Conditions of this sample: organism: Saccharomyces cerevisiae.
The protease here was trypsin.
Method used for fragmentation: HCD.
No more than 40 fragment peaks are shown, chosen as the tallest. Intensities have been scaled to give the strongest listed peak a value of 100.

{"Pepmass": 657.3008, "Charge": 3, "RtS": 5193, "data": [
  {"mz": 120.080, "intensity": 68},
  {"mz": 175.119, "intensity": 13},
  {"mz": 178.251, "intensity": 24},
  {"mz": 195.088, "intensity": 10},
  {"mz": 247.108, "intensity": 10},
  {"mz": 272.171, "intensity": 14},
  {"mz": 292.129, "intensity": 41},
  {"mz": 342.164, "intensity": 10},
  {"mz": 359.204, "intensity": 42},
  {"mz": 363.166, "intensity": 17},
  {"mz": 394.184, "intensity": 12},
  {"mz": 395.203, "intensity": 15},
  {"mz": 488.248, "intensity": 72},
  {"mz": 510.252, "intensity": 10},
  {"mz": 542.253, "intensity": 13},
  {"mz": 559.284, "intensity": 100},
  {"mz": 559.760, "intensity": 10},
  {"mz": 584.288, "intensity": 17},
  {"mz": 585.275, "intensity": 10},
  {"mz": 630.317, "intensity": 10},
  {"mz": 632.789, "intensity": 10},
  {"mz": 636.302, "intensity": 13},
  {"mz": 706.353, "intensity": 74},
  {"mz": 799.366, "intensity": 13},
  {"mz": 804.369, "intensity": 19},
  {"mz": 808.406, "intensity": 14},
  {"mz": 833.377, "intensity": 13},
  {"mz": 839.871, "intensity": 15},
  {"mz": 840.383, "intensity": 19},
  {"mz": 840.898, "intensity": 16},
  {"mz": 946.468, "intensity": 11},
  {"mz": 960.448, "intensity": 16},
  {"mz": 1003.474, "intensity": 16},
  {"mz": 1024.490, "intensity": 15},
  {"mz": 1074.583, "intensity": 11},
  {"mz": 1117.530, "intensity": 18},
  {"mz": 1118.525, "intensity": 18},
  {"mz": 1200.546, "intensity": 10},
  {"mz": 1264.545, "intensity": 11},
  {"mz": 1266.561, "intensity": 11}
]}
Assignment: SGFAFGHELGNM(+15.99)FAESPR
Estimated probability: 0.99
Elemental formula: C87H124N24O27S | Calculated mass: 1968.8788 Da | Share of listed intensity explained: 62% | Bond coverage: 9 of 17 | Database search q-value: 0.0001 | Precursor neutral mass: 1968.881 Da
Ions assigned: 559.284 = y5, 706.353 = y6, 488.248 = y4, 120.080 = Imm-F, 359.204 = y3, 292.129 = b3, 804.369 = y14 2+, 363.166 = b4, 960.448 = y9-CH4SO, 1003.474 = b10, 272.171 = y2, 175.119 = y1, 542.253 = y5-NH3, 1264.545 = b12, 1200.546 = b12-CH4SO, 195.088 = int. GH